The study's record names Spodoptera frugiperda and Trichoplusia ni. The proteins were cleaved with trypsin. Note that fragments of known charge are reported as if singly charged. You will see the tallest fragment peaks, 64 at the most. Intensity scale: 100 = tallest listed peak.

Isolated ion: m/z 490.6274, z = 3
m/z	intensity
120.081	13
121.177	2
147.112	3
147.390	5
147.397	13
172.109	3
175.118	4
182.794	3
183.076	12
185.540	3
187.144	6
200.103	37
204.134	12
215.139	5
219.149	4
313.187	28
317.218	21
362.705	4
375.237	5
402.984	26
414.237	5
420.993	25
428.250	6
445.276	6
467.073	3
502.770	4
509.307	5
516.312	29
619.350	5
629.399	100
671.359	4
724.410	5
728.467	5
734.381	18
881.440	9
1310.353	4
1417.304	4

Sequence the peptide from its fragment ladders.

A neutral mass of 1468.860 Da follows from the precursor at m/z 490.6274 with charge 3+.

y ladder (C-terminus first), start = water + proton (19.018):
y1 147.112: +128.094 = K
y2 204.134: +57.022 = G
y3 317.218: +113.084 = L/I
y4 445.276: +128.058 = Q
y5 516.312: +71.036 = A
y6 629.399: +113.087 = L/I
y7 728.467: +99.068 = V
Subtract the last y ion from the whole peptide (MH+): 741.40 = unidentified residues

b series, read from the N-terminus, beginning at a proton (1.007):
b2 200.103: +199.096 = a gap (could be A + Q, in either order)
b3 313.187: +113.084 = L/I
b4 414.237: +101.050 = T

The complement of y 728.467 lies 328.17 from b 414.237: unidentified residues

What the steps support is (199.096 Da)LT(328.17 Da)VLAQLGK; they leave the rest open. L stands for leucine or isoleucine, which have the same mass.

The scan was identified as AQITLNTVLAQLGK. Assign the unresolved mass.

199.096 = AQ (calculated 199.096)
328.17 = LNT (calculated 328.175)
The whole peptide comes to 1468.861 Da, against 1468.860 measured.

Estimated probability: 99%
Assignments: 147.11 is y1, 172.11 is a2, 183.08 is b2-NH3, 187.14 is int(IT-CO), 200.10 is b2, 204.13 is y2, 215.14 is int(IT), 313.19 is b3, 317.22 is y3, 414.24 is b4, 428.25 is y4-NH3, 445.28 is y4, 509.31 is b5-H2O, 516.31 is y5, 629.40 is y6, 728.47 is y7